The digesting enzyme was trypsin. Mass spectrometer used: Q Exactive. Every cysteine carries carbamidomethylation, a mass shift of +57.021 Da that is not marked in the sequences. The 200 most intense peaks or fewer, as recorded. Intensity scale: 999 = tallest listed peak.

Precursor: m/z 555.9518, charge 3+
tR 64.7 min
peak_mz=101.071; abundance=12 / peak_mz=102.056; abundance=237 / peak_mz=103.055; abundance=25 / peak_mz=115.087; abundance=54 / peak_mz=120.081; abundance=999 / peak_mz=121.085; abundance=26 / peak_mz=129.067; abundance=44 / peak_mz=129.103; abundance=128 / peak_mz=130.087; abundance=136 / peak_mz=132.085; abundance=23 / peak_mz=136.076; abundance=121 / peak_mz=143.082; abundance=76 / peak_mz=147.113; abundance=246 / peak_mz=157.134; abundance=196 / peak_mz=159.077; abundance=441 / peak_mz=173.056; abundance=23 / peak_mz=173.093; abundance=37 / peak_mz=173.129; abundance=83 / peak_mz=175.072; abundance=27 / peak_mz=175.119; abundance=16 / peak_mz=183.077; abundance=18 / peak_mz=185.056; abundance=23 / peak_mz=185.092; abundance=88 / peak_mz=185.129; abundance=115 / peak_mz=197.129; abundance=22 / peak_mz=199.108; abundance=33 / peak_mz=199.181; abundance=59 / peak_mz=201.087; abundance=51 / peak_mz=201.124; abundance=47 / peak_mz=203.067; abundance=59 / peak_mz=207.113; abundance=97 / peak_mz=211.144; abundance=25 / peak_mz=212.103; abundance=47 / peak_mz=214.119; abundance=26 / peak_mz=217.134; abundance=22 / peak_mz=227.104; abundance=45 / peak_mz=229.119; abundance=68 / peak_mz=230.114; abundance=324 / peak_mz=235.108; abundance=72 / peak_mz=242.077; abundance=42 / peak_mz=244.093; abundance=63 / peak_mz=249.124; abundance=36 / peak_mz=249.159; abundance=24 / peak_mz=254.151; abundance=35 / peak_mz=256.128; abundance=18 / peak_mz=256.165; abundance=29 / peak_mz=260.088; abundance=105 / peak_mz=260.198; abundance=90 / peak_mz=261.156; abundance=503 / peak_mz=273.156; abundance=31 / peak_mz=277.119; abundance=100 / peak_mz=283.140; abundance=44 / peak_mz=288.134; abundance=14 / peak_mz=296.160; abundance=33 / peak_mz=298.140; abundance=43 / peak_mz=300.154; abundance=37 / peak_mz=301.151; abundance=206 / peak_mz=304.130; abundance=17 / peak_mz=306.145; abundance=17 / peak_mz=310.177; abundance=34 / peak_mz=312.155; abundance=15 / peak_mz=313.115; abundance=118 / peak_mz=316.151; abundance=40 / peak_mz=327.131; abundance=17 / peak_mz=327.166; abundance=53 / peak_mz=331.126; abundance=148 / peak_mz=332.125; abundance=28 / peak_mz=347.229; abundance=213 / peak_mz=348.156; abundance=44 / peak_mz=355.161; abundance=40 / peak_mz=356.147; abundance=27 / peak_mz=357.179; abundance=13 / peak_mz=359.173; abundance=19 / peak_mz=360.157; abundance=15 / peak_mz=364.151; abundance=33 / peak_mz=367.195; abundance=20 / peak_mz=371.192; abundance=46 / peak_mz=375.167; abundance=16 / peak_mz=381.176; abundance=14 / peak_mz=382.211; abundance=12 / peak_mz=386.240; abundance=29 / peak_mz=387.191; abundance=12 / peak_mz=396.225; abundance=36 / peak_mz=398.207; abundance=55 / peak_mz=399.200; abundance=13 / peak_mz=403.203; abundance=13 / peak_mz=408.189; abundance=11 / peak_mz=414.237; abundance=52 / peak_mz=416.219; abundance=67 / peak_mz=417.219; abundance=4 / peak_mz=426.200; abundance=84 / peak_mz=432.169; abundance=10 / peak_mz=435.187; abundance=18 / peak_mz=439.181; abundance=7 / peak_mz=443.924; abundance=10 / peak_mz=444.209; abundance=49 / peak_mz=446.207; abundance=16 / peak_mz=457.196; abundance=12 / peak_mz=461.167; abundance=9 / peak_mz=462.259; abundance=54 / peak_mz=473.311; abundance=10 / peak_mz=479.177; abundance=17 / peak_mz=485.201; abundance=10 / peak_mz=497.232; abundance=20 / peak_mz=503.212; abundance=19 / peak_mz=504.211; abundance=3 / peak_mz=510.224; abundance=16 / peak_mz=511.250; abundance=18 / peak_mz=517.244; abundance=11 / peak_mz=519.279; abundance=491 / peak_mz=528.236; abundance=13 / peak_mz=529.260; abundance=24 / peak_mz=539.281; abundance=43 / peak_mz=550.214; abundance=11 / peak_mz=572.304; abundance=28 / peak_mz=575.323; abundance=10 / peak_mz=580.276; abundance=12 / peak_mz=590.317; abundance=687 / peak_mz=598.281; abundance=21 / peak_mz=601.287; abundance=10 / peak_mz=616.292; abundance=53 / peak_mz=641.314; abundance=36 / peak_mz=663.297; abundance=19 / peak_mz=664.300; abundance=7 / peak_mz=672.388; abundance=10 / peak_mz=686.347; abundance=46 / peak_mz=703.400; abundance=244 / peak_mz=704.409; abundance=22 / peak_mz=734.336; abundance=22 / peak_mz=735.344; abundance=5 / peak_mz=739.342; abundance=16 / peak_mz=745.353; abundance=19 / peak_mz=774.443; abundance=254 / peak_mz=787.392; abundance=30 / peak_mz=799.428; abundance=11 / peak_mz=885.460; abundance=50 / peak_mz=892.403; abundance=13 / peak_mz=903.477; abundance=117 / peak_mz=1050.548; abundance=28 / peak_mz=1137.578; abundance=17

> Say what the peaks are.
mz,ion
147.113,y1
260.198,y2
347.229,y3
462.259,y4
519.279,y5
590.317,y6
703.400,y7
774.443,y8
903.477,y9
1050.548,y10
1137.578,y11
159.077,b2
230.114,b3
301.151,b4
414.237,b5
529.260,b6
616.292,b7
892.403,b9
129.103,y1-H2O
130.087,y1-NH3
572.304,y6-H2O
212.103,b3-H2O
283.140,b4-H2O
396.225,b5-H2O
511.250,b6-H2O
598.281,b7-H2O
745.353,b8-H2O
273.156,a4
386.240,a5
101.071,internal AG-CO
115.087,internal AA-CO
129.067,internal AG
143.082,internal AA
157.134,internal AL-CO
173.056,internal GD
173.093,internal EA-CO
173.129,internal SI-CO
175.072,internal DS-CO
183.077,internal EA-H2O
185.056,internal DS-H2O
185.129,internal AL
201.087,internal EA
201.124,internal SI
203.067,internal DS
207.113,internal SF-CO
214.119,internal AAA
229.119,internal LD
235.108,internal SF
242.077,internal GDS-H2O
244.093,internal AGD
249.124,internal FE-CO
256.165,internal AAL
260.088,internal GDS
277.119,internal FE
298.140,internal LDS-H2O
300.154,internal ALD
316.151,internal LDS
331.126,internal AGDS
348.156,internal FEA
357.179,internal LAGD
364.151,internal SFE
371.192,internal AALD
387.191,internal ALDS
435.187,internal SFEA
479.177,internal DSFE
102.056,imm(E)
120.081,imm(F)
121.085,imm(F) isotope
704.409,y7 isotope

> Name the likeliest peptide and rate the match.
{"SAAALDSFEALAGDSIK": "99%"}

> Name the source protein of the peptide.
Molybdate ABC transporter, periplasmic molybdate-binding protein (HMPREF9195_00632, A0AA87TFT7, Treponema medium), residues 123 to 139.

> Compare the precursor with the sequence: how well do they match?
The calculated m/z is 555.9492, so the error is +4.7 ppm.

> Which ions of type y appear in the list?
y1, y2, y3, y4, y5, y6, y7, y8, y9, y10 and y11.

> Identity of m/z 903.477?
The ion y9 accounts for m/z 903.477: the last 9 residues (EALAGDSIK), charge 1+.